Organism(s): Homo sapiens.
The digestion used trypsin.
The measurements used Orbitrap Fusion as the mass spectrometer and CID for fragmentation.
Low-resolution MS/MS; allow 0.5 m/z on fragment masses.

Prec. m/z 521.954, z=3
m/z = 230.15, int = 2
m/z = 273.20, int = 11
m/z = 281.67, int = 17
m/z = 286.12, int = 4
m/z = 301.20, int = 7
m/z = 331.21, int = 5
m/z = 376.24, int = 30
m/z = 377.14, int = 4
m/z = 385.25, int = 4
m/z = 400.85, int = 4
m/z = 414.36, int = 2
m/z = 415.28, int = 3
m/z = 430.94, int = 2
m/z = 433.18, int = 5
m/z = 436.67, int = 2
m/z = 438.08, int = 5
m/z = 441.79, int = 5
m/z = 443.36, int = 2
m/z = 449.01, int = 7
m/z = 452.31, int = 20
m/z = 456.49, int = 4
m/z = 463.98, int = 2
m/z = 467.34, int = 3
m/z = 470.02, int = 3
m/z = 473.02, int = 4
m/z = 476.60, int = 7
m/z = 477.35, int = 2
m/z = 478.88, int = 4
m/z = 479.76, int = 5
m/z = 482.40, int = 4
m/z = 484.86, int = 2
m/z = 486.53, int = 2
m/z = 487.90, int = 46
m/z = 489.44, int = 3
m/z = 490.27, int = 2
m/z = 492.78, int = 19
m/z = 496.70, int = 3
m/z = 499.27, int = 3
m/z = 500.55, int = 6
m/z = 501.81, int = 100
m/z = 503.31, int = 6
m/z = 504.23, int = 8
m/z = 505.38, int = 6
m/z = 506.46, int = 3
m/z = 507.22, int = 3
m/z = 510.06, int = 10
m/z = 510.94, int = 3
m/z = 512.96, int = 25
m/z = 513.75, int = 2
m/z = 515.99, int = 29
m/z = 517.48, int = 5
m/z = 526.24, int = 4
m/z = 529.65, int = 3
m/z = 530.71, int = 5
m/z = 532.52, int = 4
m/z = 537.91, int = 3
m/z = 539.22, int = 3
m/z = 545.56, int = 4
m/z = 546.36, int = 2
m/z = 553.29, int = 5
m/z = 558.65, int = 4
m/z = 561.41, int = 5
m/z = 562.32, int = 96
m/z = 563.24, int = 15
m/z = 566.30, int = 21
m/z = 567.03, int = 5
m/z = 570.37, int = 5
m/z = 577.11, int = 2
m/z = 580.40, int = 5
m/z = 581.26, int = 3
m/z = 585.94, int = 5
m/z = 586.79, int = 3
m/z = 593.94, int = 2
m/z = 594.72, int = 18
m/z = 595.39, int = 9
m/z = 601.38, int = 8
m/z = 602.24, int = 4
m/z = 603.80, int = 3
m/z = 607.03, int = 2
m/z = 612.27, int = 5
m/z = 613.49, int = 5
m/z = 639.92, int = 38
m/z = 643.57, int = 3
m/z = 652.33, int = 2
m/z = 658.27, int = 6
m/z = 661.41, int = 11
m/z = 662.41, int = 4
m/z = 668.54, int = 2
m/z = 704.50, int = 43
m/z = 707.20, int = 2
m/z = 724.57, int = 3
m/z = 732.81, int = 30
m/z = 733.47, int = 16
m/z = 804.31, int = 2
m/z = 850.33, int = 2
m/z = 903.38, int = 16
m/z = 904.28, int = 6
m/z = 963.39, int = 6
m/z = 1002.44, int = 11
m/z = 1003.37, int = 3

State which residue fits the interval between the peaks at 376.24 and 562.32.
Measured gap 186.08 versus residue mass 186.08: a match to tryptophan (W).

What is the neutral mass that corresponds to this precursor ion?
With 1.00728 as the proton mass, (m/z − 1.00728) × 3 = 1562.840 Da.

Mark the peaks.
376.24 y1; 562.32 y2; 661.41 y3; 566.30 y7++; 639.92 y8++; 704.50 y9++; 732.81 y10++; 286.12 b3; 433.18 b4; 804.31 b7; 903.38 b8; 452.31 b8++; 1002.44 b9; 501.81 b9++; 594.72 b10++; 281.67 y2++ or b5-H2O++; 492.78 y6++ or b9-H2O++; 515.99 precursor-H2O+++; 377.14 y1 13C; 563.24 y2 13C; 662.41 y3 13C; 904.28 b8 13C; 1003.37 b9 13C

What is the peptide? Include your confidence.
VGEFFSHVVWK[TMT6plex]
Match confidence: secure

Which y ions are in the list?
y1, y2, y3, y7, y8, y9 and y10.

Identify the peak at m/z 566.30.
Peak m/z 566.30 -> y7++: the last 7 residues (FSHVVWK), charge 2+.